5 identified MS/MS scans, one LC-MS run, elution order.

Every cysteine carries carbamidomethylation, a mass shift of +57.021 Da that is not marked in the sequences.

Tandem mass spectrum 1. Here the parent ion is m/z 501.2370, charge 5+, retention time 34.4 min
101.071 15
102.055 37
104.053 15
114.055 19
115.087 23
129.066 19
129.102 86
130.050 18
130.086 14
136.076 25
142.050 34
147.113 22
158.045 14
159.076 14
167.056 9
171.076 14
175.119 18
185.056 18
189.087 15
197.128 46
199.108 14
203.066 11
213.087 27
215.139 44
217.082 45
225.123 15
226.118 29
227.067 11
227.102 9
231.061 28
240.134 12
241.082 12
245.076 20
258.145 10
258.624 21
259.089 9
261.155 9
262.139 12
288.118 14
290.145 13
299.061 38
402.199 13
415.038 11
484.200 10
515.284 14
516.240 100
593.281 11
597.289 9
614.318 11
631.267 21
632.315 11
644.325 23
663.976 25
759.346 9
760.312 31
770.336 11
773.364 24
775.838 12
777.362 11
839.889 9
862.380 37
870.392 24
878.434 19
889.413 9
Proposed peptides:
- TDAPQPDVKEEEEEKEEEKDK	90%
Matched intensity: 26%
Order not fixed by the main ion series: T1-D2, P4-Q5, P6-D7, E10-K15, E16-K19
Assignments:
101.071 15 <immonium Q>
102.055 37 <immonium E>
104.053 15 <?>
114.055 19 <?>
115.087 23 <?>
129.066 19 <?>
129.102 86 <y1-H2O>
130.050 18 <?>
130.086 14 <y1-NH3>
136.076 25 <?>
142.050 34 <?>
147.113 22 <y1>
158.045 14 <?>
159.076 14 <?>
167.056 9 <?>
171.076 14 <?>
175.119 18 <?>
185.056 18 <?>
189.087 15 <a2>
197.128 46 <?>
199.108 14 <?>
203.066 11 <?>
213.087 27 <?>
215.139 44 <?>
217.082 45 <b2>
225.123 15 <?>
226.118 29 <?>
227.067 11 <?>
227.102 9 <?>
231.061 28 <?>
240.134 12 <?>
241.082 12 <?>
245.076 20 <?>
258.145 10 <?>
258.624 21 <?>
259.089 9 <?>
261.155 9 <?>
262.139 12 <y2>
288.118 14 <b3>
290.145 13 <?>
299.061 38 <?>
402.199 13 <?>
415.038 11 <?>
484.200 10 <?>
515.284 14 <?>
516.240 100 <?>
593.281 11 <y14³⁺>
597.289 9 <?>
614.318 11 <?>
631.267 21 <?>
632.315 11 <?>
644.325 23 <?>
663.976 25 <y16³⁺>
759.346 9 <y6-H2O>
760.312 31 <?>
770.336 11 <?>
773.364 24 <?>
775.838 12 <y12²⁺>
777.362 11 <y6>
839.889 9 <y13²⁺>
862.380 37 <?>
870.392 24 <?>
878.434 19 <?>
889.413 9 <y14²⁺>

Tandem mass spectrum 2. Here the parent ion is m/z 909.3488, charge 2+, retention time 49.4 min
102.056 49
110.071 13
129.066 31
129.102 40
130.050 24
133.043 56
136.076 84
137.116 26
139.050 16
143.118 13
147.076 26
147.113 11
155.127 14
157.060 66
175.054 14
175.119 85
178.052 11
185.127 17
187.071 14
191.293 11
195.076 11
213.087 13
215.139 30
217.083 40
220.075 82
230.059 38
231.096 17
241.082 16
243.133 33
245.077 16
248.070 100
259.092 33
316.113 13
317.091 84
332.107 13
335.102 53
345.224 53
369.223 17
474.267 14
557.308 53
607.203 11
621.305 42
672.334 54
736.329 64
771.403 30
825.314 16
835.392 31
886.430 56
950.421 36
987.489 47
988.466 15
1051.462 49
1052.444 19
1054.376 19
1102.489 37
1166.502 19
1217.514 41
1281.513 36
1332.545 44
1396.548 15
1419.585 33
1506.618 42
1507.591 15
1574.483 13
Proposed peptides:
- CSSSDDDTDVDM(+15.99)EGLR	99%
Matched intensity: 58%
Order not fixed by the main ion series: C1-S2, G14-L15
Assignments:
102.056 49 <immonium E>
110.071 13 <?>
129.066 31 <?>
129.102 40 <?>
130.050 24 <?>
133.043 56 <a1>
136.076 84 <?>
137.116 26 <?>
139.050 16 <?>
143.118 13 <?>
147.076 26 <?>
147.113 11 <?>
155.127 14 <?>
157.060 66 <?>
175.054 14 <?>
175.119 85 <y1>
178.052 11 <?>
185.127 17 <?>
187.071 14 <internal-EG>
191.293 11 <?>
195.076 11 <?>
213.087 13 <?>
215.139 30 <?>
217.083 40 <internal-DT>
220.075 82 <a2>
230.059 38 <b2-H2O>
231.096 17 <?>
241.082 16 <?>
243.133 33 <?>
245.077 16 <?>
248.070 100 <b2>
259.092 33 <?>
316.113 13 <?>
317.091 84 <b3-H2O>
332.107 13 <internal-DDT>
335.102 53 <b3>
345.224 53 <y3>
369.223 17 <?>
474.267 14 <y4>
557.308 53 <?>
607.203 11 <?>
621.305 42 <y5>
672.334 54 <y6-CH4SO>
736.329 64 <y6>
771.403 30 <y7-CH4SO>
825.314 16 <?>
835.392 31 <y7>
886.430 56 <y8-CH4SO>
950.421 36 <y8>
987.489 47 <?>
988.466 15 <?>
1051.462 49 <y9>
1052.444 19 <?>
1054.376 19 <?>
1102.489 37 <?>
1166.502 19 <y10>
1217.514 41 <?>
1281.513 36 <y11>
1332.545 44 <y12-CH4SO>
1396.548 15 <y12>
1419.585 33 <y13-CH4SO>
1506.618 42 <y14-CH4SO>
1507.591 15 <?>
1574.483 13 <?>

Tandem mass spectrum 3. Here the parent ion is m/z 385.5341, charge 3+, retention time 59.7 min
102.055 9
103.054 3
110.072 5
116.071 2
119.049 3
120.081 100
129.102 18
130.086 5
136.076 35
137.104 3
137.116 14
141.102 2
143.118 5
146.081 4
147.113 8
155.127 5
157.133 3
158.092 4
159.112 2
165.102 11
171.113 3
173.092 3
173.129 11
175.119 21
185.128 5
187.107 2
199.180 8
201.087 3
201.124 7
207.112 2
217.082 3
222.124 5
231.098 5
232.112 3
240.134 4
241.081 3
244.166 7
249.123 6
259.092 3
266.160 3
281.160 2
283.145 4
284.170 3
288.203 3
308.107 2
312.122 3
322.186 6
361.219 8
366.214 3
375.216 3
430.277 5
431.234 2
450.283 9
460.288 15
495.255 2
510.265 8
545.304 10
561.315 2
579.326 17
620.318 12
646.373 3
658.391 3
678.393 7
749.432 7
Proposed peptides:
- FEEAVEKFR	99%
Matched intensity: 40%
Order not fixed by the main ion series: F1-E3
Assignments:
102.055 9 <immonium E>
103.054 3 <?>
110.072 5 <?>
116.071 2 <?>
119.049 3 <?>
120.081 100 <immonium F>
129.102 18 <?>
130.086 5 <?>
136.076 35 <?>
137.104 3 <?>
137.116 14 <?>
141.102 2 <?>
143.118 5 <?>
146.081 4 <?>
147.113 8 <?>
155.127 5 <?>
157.133 3 <?>
158.092 4 <y1-NH3>
159.112 2 <?>
165.102 11 <?>
171.113 3 <?>
173.092 3 <?>
173.129 11 <?>
175.119 21 <y1>
185.128 5 <?>
187.107 2 <?>
199.180 8 <?>
201.087 3 <?>
201.124 7 <?>
207.112 2 <?>
217.082 3 <?>
222.124 5 <?>
231.098 5 <?>
232.112 3 <?>
240.134 4 <?>
241.081 3 <?>
244.166 7 <?>
249.123 6 <a2>
259.092 3 <?>
266.160 3 <?>
281.160 2 <y4-H2O²⁺>
283.145 4 <?>
284.170 3 <?>
288.203 3 <?>
308.107 2 <?>
312.122 3 <?>
322.186 6 <y2>
361.219 8 <?>
366.214 3 <y6-H2O²⁺>
375.216 3 <y6²⁺>
430.277 5 <?>
431.234 2 <?>
450.283 9 <y3>
460.288 15 <?>
495.255 2 <y8-H2O²⁺>
510.265 8 <?>
545.304 10 <?>
561.315 2 <y4-H2O>
579.326 17 <y4>
620.318 12 <?>
646.373 3 <?>
658.391 3 <?>
678.393 7 <y5>
749.432 7 <y6>

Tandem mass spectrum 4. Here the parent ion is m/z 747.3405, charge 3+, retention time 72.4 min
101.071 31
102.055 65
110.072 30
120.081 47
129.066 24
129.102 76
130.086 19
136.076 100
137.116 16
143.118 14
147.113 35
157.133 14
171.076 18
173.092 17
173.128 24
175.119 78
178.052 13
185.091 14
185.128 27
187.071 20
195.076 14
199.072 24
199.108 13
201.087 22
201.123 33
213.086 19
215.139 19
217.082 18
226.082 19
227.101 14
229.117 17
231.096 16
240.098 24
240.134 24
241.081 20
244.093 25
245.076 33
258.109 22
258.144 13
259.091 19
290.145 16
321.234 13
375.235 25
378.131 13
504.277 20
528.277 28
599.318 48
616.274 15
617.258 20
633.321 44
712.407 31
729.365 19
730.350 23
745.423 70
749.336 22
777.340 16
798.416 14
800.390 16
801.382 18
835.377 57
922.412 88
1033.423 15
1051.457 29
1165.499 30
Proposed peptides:
- QKDFDIAEQNESSDEESLR	90%
Matched intensity: 35%
Order not fixed by the main ion series: Q1-Q9, S13-D14, S17-L18
Assignments:
101.071 31 <a1>
102.055 65 <immonium E>
110.072 30 <?>
120.081 47 <b2-H2O²⁺>
129.066 24 <?>
129.102 76 <?>
130.086 19 <?>
136.076 100 <?>
137.116 16 <?>
143.118 14 <?>
147.113 35 <?>
157.133 14 <?>
171.076 18 <?>
173.092 17 <?>
173.128 24 <?>
175.119 78 <y1>
178.052 13 <?>
185.091 14 <?>
185.128 27 <?>
187.071 20 <?>
195.076 14 <?>
199.072 24 <?>
199.108 13 <?>
201.087 22 <?>
201.123 33 <?>
213.086 19 <?>
215.139 19 <?>
217.082 18 <?>
226.082 19 <?>
227.101 14 <?>
229.117 17 <?>
231.096 16 <?>
240.098 24 <?>
240.134 24 <b2-NH3>
241.081 20 <?>
244.093 25 <?>
245.076 33 <?>
258.109 22 <?>
258.144 13 <?>
259.091 19 <?>
290.145 16 <?>
321.234 13 <?>
375.235 25 <y3>
378.131 13 <internal-DFD>
504.277 20 <y4>
528.277 28 <?>
599.318 48 <?>
616.274 15 <b5-H2O>
617.258 20 <b5-NH3>
633.321 44 <y5>
712.407 31 <?>
729.365 19 <?>
730.350 23 <?>
745.423 70 <?>
749.336 22 <?>
777.340 16 <?>
798.416 14 <?>
800.390 16 <b7-H2O>
801.382 18 <b7-NH3>
835.377 57 <y7>
922.412 88 <y8>
1033.423 15 <?>
1051.457 29 <y9>
1165.499 30 <y10>

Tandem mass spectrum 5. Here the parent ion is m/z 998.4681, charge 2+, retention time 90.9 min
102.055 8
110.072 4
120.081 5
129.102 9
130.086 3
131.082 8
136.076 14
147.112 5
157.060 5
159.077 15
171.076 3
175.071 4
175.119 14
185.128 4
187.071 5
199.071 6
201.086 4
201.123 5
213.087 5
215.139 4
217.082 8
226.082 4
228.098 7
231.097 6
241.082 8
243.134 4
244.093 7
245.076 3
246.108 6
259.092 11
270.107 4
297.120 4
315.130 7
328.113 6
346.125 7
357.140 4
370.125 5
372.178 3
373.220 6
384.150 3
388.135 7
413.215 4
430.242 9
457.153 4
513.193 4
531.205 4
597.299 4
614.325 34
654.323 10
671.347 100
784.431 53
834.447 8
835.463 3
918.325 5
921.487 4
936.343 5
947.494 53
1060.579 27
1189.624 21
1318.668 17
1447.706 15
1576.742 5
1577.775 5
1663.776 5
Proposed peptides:
- SASSSEEEELYLGPSGPTR	99%
Matched intensity: 83%
Order not fixed by the main ion series: S1-A2, P14-S15, P17-T18
Assignments:
102.055 8 <immonium E>
110.072 4 <?>
120.081 5 <?>
129.102 9 <?>
130.086 3 <?>
131.082 8 <a2>
136.076 14 <immonium Y>
147.112 5 <?>
157.060 5 <internal-SS-H2O>
159.077 15 <b2>
171.076 3 <?>
175.071 4 <internal-SS>
175.119 14 <y1>
185.128 4 <?>
187.071 5 <?>
199.071 6 <internal-SE-H2O>
201.086 4 <?>
201.123 5 <?>
213.087 5 <?>
215.139 4 <internal-EL-CO>
217.082 8 <internal-SE>
226.082 4 <?>
228.098 7 <b3-H2O>
231.097 6 <internal-EE-CO>
241.082 8 <internal-EE-H2O>
243.134 4 <internal-EL>
244.093 7 <?>
245.076 3 <?>
246.108 6 <b3>
259.092 11 <internal-EE>
270.107 4 <?>
297.120 4 <?>
315.130 7 <b4-H2O>
328.113 6 <internal-SEE-H2O>
346.125 7 <internal-SEE>
357.140 4 <?>
370.125 5 <internal-EEE-H2O>
372.178 3 <internal-EEL>
373.220 6 <y3>
384.150 3 <?>
388.135 7 <internal-EEE>
413.215 4 <y4-NH3>
430.242 9 <y4>
457.153 4 <?>
513.193 4 <?>
531.205 4 <b6-H2O>
597.299 4 <y6-NH3>
614.325 34 <y6>
654.323 10 <y7-NH3>
671.347 100 <y7>
784.431 53 <y8>
834.447 8 <?>
835.463 3 <?>
918.325 5 <b9-H2O>
921.487 4 <?>
936.343 5 <b9>
947.494 53 <y9>
1060.579 27 <y10>
1189.624 21 <y11>
1318.668 17 <y12>
1447.706 15 <y13>
1576.742 5 <y14>
1577.775 5 <?>
1663.776 5 <y15>

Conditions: Source organism: Homo sapiens. The sample: material: breast tumour tissue (FFPE) spiked with super-SILAC mix. For digestion, trypsin was used. The technique used to fragment the peptides was HCD.